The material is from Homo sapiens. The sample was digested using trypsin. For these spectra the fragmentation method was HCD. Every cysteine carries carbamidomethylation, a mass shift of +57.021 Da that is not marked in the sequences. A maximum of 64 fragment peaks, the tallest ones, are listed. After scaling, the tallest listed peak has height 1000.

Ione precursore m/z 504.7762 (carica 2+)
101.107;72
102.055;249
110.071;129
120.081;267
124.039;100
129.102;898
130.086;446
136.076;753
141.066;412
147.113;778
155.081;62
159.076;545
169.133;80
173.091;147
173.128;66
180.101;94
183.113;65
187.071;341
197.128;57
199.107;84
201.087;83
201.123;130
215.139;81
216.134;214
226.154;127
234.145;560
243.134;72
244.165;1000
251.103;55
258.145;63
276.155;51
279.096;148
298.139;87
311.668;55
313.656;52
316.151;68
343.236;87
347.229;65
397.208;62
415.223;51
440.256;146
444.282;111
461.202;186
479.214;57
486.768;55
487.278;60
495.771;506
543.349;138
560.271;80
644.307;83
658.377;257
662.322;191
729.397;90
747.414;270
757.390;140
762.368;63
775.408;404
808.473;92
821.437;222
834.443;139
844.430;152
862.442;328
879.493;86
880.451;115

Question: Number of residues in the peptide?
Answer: Residue count: 9.

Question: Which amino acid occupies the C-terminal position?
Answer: K (lysine).

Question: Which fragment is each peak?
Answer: y1 +K (147.113); y2 +S (234.145); y3 +L (347.229); y7 (808.473); y8²⁺ +A (440.256); b2 +EA (201.087); b6 (662.322); b7 +L (775.408); b8 +S (862.442); y1-H2O (129.102); y1-NH3 (130.086); y2-H2O (216.134); b8-H2O (844.430); a1 (102.055); a2 (173.091); a7 (747.414); a8 (834.443); parent-H2O²⁺ (495.771); immonium K (101.107); immonium F (120.081)

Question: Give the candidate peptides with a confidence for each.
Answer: EAFRASLSK
Match probability: 99%
Not ruled out: none in contention